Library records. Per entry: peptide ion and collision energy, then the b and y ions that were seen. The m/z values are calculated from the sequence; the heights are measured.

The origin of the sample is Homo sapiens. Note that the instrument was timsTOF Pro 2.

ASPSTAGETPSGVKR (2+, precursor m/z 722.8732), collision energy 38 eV
[
303.214 : 895 y2
444.209 : 421 b5
572.267 : 421 b7
643.389 : 481 y6
701.310 : 233 b8
744.436 : 1000 y7
802.358 : 571 b9
873.479 : 398 y8
930.500 : 474 y9
1001.537 : 677 y10
1102.585 : 451 y11
1189.617 : 549 y12
1270.627 : 474 b14
1286.670 : 203 y13
]

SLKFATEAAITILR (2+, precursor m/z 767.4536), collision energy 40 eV
[
288.203 : 544 y2
329.218 : 521 b3
401.287 : 503 y3
476.287 : 585 b4
502.335 : 497 y4
547.324 : 404 b5
615.419 : 462 y5
648.372 : 462 b6
686.456 : 392 y6
757.493 : 421 y7
777.414 : 491 b7
848.451 : 222 b8
886.536 : 591 y8
919.488 : 304 b9
987.583 : 497 y9
1032.572 : 708 b10
1058.620 : 1000 y10
1133.620 : 479 b11
1205.689 : 327 y11
1333.784 : 427 y12
]

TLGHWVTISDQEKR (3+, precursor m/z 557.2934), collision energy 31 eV
[
409.219 : 383 b4
498.269 : 532 b9^2
560.315 : 1000 y4
595.299 : 326 b5
631.330 : 837 y10^2
675.342 : 426 y5
694.367 : 667 b6
699.860 : 766 y11^2
728.371 : 525 y12^2
762.374 : 546 y6
784.913 : 319 y13^2
795.415 : 433 b7
875.458 : 248 y7
908.499 : 376 b8
976.506 : 426 y8
]

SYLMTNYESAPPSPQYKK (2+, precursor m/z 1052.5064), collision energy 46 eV
[
364.187 : 730 b3
438.271 : 410 y3
663.382 : 1000 y5
710.318 : 450 b6
847.467 : 190 y7
873.381 : 190 b7
944.520 : 990 y8
1015.557 : 430 y9
1102.589 : 530 y10
1160.493 : 400 b10
1609.786 : 210 y14
]

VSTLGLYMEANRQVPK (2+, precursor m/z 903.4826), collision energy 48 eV
[
244.166 : 1000 y2
471.293 : 663 y4
627.394 : 551 y5
734.408 : 633 b7
741.437 : 684 y6
812.474 : 582 y7
941.516 : 92 y8
994.491 : 510 b9
1072.557 : 633 y9
1235.620 : 326 y10
1348.704 : 510 y11
1405.726 : 357 y12
1562.800 : 255 b14
]

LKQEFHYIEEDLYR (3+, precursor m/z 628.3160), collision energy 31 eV
[
242.186 : 537 b2
338.182 : 1000 y2
392.211 : 596 b6^2
473.743 : 676 b7^2
566.293 : 618 y4
619.296 : 566 y9^2
692.830 : 662 y10^2
695.336 : 478 y5
757.352 : 456 y11^2
783.415 : 390 b6
821.381 : 448 y12^2
824.378 : 338 y6
937.463 : 331 y7
946.478 : 456 b7
1100.526 : 221 y8
1237.585 : 309 y9
]

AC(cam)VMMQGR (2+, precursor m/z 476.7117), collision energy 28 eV
[
331.143 : 67 b3
360.199 : 646 y3
491.239 : 507 y4
622.280 : 1000 y5
721.348 : 413 y6
881.379 : 467 y7
]

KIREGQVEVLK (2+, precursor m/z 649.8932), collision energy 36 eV
[
260.197 : 910 y2
359.265 : 880 y3
584.352 : 520 b5
587.376 : 1000 y5
712.410 : 350 b6
940.521 : 920 b8
1152.674 : 420 b10
]

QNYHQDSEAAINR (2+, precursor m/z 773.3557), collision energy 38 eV
[
243.109 : 656 b2
402.246 : 677 y3
406.172 : 552 b3
473.283 : 750 y4
543.231 : 583 b4
544.320 : 479 y5
671.290 : 979 b5
673.363 : 1000 y6
760.395 : 490 y7
786.317 : 500 b6
875.422 : 625 y8
1003.480 : 698 y9
1140.539 : 698 y10
1257.549 : 760 b11
]

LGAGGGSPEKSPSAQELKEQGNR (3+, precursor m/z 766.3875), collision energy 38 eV
[
346.183 : 387 y3
413.214 : 645 b6
422.735 : 814 y7^2
551.286 : 895 y9^2
586.805 : 81 y10^2
603.284 : 895 y5
630.321 : 581 y11^2
722.363 : 605 y13^2
731.379 : 581 y6
783.892 : 1000 b17^2
786.410 : 613 y14^2
844.464 : 403 y7
899.458 : 548 y16^2
942.974 : 444 y17^2
971.485 : 766 y18^2
973.506 : 855 y8
976.490 : 557 b20^2
999.996 : 541 y19^2
1028.506 : 468 y20^2
1092.536 : 250 y22^2
1125.553 : 879 b13
1196.591 : 492 b14
]

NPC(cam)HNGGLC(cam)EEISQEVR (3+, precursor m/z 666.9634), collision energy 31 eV
[
366.206 : 452 y6^2
369.143 : 657 b7^2
403.230 : 398 y3
425.685 : 819 b8^2
495.249 : 657 y8^2
505.700 : 578 b9^2
509.193 : 126 b4
531.289 : 374 y4
570.221 : 741 b10^2
575.264 : 596 y9^2
618.321 : 1000 y5
623.235 : 331 b5
634.743 : 614 b11^2
680.257 : 367 b6
691.285 : 530 b12^2
731.405 : 385 y6
734.801 : 603 b13^2
737.278 : 530 b7
745.849 : 458 y13^2
798.830 : 416 b14^2
814.378 : 446 y14^2
850.362 : 458 b8
860.447 : 783 y7
942.920 : 530 y16^2
989.490 : 343 y8
1010.393 : 313 b9
1139.436 : 259 b10
1149.521 : 681 y9
1268.478 : 301 b11
1381.562 : 205 b12
]

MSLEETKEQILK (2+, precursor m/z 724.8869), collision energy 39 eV
[
260.197 : 818 y2
373.281 : 750 y3
590.249 : 591 b5
630.382 : 1000 y5
691.297 : 557 b6
758.477 : 125 y6
819.392 : 420 b7
859.525 : 875 y7
948.434 : 580 b8
988.567 : 568 y8
1117.610 : 364 y9
1189.577 : 625 b10
1230.694 : 102 y10
]

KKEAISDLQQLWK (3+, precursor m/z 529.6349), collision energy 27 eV
[
333.192 : 638 y2
386.240 : 842 b3
386.714 : 937 b7^2
443.256 : 512 b8^2
446.276 : 87 y3
457.277 : 708 b4
507.285 : 725 b9^2
509.272 : 827 y8^2
570.361 : 181 b5
571.314 : 409 b10^2
574.335 : 441 y4
627.856 : 583 b11^2
657.393 : 662 b6
702.393 : 1000 y5
720.896 : 575 b12^2
729.901 : 685 y12^2
772.420 : 504 b7
815.477 : 583 y6
885.504 : 87 b8
930.504 : 283 y7
1013.563 : 331 b9
1017.536 : 583 y8
1141.621 : 157 b10
1254.705 : 402 b11
]